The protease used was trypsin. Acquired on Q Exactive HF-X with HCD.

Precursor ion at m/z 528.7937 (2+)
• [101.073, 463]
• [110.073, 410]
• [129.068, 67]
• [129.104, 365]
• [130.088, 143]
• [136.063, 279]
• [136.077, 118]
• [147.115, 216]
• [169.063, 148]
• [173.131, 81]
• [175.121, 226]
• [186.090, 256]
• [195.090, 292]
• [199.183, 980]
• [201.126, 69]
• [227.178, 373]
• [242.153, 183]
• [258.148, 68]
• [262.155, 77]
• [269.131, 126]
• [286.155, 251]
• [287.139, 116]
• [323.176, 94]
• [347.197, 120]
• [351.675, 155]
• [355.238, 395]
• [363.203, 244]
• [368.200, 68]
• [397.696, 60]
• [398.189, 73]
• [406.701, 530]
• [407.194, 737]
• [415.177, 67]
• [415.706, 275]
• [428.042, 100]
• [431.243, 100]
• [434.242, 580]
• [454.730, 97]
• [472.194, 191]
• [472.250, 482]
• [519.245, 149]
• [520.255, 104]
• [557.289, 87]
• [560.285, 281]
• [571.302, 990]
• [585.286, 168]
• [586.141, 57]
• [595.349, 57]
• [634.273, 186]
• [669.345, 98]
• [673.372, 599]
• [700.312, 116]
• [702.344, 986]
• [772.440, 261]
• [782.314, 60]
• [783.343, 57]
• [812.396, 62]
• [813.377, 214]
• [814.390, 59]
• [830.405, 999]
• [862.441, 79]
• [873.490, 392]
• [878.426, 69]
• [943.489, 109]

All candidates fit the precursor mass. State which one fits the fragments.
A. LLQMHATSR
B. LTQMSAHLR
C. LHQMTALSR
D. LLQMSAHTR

Answer A: LLQMHATSR. A count of matched b and y ions gives 14 for A, 3 for B, 4 for C and 11 for D.

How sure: almost certain
Peaks accounted for: Q immonium 101.073, H immonium 110.073, y_1 175.121, a_2 199.183, b_2 227.178, int. LQ 242.153, y_2 262.155, y_5²⁺ 286.155, y_6²⁺ 351.675, b_3 355.238, y_3 363.203, y_7-H2O²⁺ 406.701, y_7-NH3²⁺ 407.194, y_7²⁺ 415.706, y_4 434.242, y_8²⁺ 472.250, y_5 571.302, y_6 702.344, y_7-H2O 812.396, y_7-NH3 813.377, y_7 830.405, y_8 943.489
Likely interfering peptide: HGGYGLDTM(ox)DGDAEK, charge 3, m/z 527.90; its peaks: y_1 147.115, b_2 195.090, y_3 347.197, b_4 415.177, y_5 519.245, b_6 585.286, y_6 634.273, b_7 700.312